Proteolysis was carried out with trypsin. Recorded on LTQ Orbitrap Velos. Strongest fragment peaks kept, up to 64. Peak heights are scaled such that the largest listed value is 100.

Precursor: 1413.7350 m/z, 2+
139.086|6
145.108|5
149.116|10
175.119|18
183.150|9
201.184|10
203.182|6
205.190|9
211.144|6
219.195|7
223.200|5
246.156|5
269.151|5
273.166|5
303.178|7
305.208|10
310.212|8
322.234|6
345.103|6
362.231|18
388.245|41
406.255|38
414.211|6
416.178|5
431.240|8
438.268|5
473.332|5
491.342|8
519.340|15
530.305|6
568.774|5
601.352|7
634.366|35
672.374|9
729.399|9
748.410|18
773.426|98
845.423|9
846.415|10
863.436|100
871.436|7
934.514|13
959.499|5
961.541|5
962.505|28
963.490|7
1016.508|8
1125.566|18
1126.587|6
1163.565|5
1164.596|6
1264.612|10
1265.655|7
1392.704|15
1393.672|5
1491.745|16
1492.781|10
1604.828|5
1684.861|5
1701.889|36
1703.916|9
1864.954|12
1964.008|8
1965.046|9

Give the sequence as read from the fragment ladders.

Neutral precursor mass: 2825.455 Da, from m/z 1413.7350 at charge 2+.

In the y series, reading runs from the C-terminus and begins at water plus a proton (19.018):
y1 175.119: +156.101 = R
y2 246.156: +71.037 = A
y3 303.178: +57.022 = G
y4 431.240: +128.062 = Q
y5 530.305: +99.065 = V
y6 601.352: +71.047 = A
y7 672.374: +71.022 = A
y8 773.426: +101.052 = T
y 959.499: +186.073 = a mass that would fit W, or A + D, or E + G
y 1016.508: +57.009 = G
y 1163.565: +147.057 = F
y 1264.612: +101.047 = T
y 1491.745: +227.133 = a mass that would fit A + R, or L/I + N, or Q + V
y 1604.828: +113.083 = L/I
y 1701.889: +97.061 = P
y 1864.954: +163.065 = Y
y 1964.008: +99.054 = V
Delta mass, final y ion to intact peptide (MH+): 862.45 = an open gap

From the N-terminus, the b series, with one proton (1.007) as its origin:
b1 406.255: +405.248 = T with the terminal +304.21
b2 519.340: +113.085 = L/I
b3 634.366: +115.026 = D
b4 748.410: +114.044 = N
b5 863.436: +115.026 = D
b6 962.505: +99.069 = V
b7 1125.566: +163.061 = Y

From these steps alone: [iTRAQ8plex]-TLDNDVYPL[gap 227.133]TFG[gap 186.073]TAAVQGAR. L = Leu or Ile.

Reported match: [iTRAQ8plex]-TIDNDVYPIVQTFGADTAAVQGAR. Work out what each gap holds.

VQ accounts for the 227.133 gap (calc. 227.127).
AD accounts for the 186.073 gap (calc. 186.064).
Calculated mass 2825.450 Da; observed 2825.455 Da.

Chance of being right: 99%
Interpreted peaks:
- y(1), 175.119
- internal PI-CO, 183.150
- internal PI, 211.144
- y(2), 246.156
- y(3), 303.178
- internal PIV, 310.212
- internal DND, 345.103
- b(1), 406.255
- y(4)-NH3, 414.211
- y(4), 431.240
- internal PIVQ, 438.268
- a(2), 491.342
- b(2), 519.340
- y(5), 530.305
- y(6), 601.352
- b(3), 634.366
- y(7), 672.374
- b(4), 748.410
- y(8), 773.426
- b(5)-H2O, 845.423
- b(5)-NH3, 846.415
- b(5), 863.436
- y(9)-NH3, 871.436
- a(6), 934.514
- y(10), 959.499
- b(6), 962.505
- y(11), 1016.508
- b(7), 1125.566
- y(12), 1163.565
- y(13), 1264.612
- y(14), 1392.704
- y(15), 1491.745
- y(16), 1604.828
- y(17)-NH3, 1684.861
- y(17), 1701.889
- y(18), 1864.954
- y(19), 1964.008